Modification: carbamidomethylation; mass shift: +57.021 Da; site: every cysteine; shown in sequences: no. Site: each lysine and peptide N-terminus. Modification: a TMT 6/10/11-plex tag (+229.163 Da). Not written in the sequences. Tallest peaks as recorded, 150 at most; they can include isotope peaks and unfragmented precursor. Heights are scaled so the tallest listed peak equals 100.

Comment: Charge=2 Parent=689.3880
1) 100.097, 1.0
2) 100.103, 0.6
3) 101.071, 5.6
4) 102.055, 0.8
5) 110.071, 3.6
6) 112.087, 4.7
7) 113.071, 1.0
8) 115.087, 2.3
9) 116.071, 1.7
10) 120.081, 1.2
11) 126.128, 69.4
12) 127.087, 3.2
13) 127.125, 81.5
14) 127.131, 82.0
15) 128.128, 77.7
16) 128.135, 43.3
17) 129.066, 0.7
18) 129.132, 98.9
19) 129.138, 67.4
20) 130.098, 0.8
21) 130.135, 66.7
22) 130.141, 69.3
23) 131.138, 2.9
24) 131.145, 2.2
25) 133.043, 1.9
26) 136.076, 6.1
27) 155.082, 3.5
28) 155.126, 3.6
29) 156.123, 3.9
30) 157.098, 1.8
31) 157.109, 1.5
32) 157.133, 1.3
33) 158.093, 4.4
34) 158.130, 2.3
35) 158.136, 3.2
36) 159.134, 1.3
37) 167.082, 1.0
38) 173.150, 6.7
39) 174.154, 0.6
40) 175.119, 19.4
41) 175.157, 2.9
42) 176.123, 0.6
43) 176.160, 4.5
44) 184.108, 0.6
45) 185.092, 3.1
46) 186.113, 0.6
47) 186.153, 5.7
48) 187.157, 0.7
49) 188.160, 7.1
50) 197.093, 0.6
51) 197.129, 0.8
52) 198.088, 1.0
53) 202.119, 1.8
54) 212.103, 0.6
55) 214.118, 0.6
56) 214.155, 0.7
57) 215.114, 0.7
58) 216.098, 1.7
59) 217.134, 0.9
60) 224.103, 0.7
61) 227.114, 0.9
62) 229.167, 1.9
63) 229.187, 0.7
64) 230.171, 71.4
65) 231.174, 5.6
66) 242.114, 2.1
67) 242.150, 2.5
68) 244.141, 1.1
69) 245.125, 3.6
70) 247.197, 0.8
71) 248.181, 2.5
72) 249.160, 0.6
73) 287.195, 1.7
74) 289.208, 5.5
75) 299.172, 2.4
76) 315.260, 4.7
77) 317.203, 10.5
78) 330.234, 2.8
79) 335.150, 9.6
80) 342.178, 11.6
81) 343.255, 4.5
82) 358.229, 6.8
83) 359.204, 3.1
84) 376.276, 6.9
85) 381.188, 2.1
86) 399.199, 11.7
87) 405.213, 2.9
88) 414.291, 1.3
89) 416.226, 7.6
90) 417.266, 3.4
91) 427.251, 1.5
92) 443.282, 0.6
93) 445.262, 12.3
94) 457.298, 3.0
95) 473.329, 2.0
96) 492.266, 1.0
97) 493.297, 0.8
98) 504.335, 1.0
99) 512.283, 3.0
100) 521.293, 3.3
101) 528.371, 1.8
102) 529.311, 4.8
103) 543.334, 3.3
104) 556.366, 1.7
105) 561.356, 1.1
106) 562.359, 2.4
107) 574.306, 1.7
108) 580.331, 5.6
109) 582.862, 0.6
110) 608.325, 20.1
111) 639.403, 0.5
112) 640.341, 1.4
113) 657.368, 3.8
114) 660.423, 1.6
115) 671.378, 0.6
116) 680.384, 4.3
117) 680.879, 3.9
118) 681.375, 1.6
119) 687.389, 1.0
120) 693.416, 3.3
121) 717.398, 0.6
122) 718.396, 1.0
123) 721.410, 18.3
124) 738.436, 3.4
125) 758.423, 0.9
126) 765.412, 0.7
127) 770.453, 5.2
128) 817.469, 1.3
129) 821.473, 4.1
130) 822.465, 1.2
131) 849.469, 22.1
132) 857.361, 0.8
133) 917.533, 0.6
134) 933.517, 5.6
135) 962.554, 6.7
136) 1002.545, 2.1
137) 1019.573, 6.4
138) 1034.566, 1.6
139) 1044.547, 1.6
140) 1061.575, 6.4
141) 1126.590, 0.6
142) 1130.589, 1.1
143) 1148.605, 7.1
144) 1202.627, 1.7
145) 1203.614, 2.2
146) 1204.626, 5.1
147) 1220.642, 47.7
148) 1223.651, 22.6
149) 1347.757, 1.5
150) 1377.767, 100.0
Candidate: SQYLQLGPSR
Confidence in the match: high, 99%
Other possibilities: nothing close
Modified residues: only the fixed ones
Elemental formula: C58[13C]4H101N16[15N]O18
Theoretical neutral mass: 1376.7615 Da
Error: -0.0 ppm
Share of listed intensity explained: 80%
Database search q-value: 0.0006
From protein: CREB-regulated transcription coactivator 1 (CRTC1, Q6UUV9)
Location: 48-57
Organism: Homo sapiens
Precursor neutral mass: 1376.761 Da
Stretches of unproven order: P8-S9
Identified fragments: y1 175.12, y3 359.20, y4 416.23, y5 529.31, y6 657.37, y7 770.45, y8 933.52, y9 1061.58, b1 317.20, b2 445.26, b3 608.33, b4 721.41, b5 849.47, b6 962.55, b7 1019.57, y1-H2O 157.11, y1-NH3 158.09, y2-H2O 244.14, y2-NH3 245.13, y3-NH3 342.18, y4-NH3 399.20, y5-NH3 512.28, y6-NH3 640.34, y9-NH3 1044.55, b2-H2O 427.25, b7-NH3 1002.55, a1 289.21, a2 417.27, a3 580.33, a4 693.42, a5 821.47, p-H2O++ 680.38, p 1377.77, GPS-H2O internal 224.10, GPS internal 242.11, QLG internal 299.17, QYL internal 405.21, imm. Q 101.07, imm. R-NH3 112.09, imm. Y 136.08, tag ion 230.17, reporter 126.13, reporter 127.13, reporter 127.13, reporter 128.13, reporter 128.14, reporter 129.13, reporter 129.14, reporter 130.14, reporter 130.14, reporter 131.14, reporter 131.15, y1 isotope 176.12, tag ion isotope 231.17

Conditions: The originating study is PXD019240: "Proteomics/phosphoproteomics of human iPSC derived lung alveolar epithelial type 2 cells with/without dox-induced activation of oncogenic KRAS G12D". Species sampled: Homo sapiens. Sample conditions: strain: iPSC line with NKX2-1 GFP and SFTPC tdTomato reporters; material: iPSC-derived alveolar epithelial type 2 cells; genotype: doxycycline-inducible KRAS G12D in AAVS1; extract: whole proteome; tmt mix: doxycycline vs vehicle. Protease: trypsin. Note that the instrument was Q Exactive HF-X. Processing: isotope clusters collapsed and converted to charge 1; other peaks left as measured.